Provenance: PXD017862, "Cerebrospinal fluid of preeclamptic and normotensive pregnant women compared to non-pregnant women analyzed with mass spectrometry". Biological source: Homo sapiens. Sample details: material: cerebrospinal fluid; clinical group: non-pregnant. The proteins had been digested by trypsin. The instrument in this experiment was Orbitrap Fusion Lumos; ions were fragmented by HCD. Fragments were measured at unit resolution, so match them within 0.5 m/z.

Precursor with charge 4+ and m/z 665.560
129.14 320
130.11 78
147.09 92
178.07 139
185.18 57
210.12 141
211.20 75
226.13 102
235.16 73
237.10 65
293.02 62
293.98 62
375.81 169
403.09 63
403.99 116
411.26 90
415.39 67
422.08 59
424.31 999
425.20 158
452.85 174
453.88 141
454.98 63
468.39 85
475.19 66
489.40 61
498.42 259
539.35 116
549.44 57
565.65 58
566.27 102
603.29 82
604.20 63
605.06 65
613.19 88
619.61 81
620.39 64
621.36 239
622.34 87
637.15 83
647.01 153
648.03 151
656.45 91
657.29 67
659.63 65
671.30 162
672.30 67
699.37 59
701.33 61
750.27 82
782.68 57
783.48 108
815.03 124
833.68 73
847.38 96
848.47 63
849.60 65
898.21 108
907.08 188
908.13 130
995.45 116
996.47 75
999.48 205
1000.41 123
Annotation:
| m/z | ion |
|---|---|
| 147.09 | y1 |
| 613.19 | y5 |
| 750.27 | y6 |
| 375.81 | y6++ |
| 847.38 | y7 |
| 424.31 | y7++ |
| 185.18 | b2 |
| 907.08 | b17++ |
| 815.03 | b22+++ |
| 129.14 | y1-H2O |
| 848.47 | y7 M+1 |
Putative peptide: LAKTYETTLEKCCAAADPHECYAK (confidence 90%)
Elemental formula: C114H179N29O38S3; Theoretical neutral mass: 2658.2128 Da; Explained intensity: 30%; Protein match: Albumin (ALB, P02768); Location: 373-396; Protein's organism: Homo sapiens; Measured neutral mass: 2658.211 Da; Residues whose order the peaks leave open: L1-A2, K3-D17, E20-Y22